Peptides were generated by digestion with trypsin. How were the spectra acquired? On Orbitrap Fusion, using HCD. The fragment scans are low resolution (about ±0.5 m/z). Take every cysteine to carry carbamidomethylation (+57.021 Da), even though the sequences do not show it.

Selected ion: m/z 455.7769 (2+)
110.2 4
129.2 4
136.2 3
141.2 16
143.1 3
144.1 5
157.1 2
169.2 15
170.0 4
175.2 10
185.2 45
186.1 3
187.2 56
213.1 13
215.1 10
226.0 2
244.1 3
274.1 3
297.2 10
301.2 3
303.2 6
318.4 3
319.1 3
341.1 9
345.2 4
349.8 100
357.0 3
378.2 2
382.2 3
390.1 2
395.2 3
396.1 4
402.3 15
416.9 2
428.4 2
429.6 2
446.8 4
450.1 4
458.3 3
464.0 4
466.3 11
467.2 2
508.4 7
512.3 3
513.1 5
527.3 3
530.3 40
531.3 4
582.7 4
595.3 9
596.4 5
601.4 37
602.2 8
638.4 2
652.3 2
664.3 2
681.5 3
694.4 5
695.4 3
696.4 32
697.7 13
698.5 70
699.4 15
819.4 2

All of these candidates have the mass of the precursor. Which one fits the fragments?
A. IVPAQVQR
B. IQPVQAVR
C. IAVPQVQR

Answer: A
Totals of matched b and y ions: 9 for A, 3 for B and 5 for C.

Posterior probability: 99%
Interpreted peaks:
157.1 → y1-H2O
175.2 → y1
185.2 → a2
213.1 → b2
303.2 → y2
349.8 → y6²⁺
402.3 → y3
512.3 → y4-H2O
530.3 → y4
531.3 → y4+i
601.4 → y5
602.2 → y5+i
681.5 → y6-NH3
698.5 → y6
699.4 → y6+i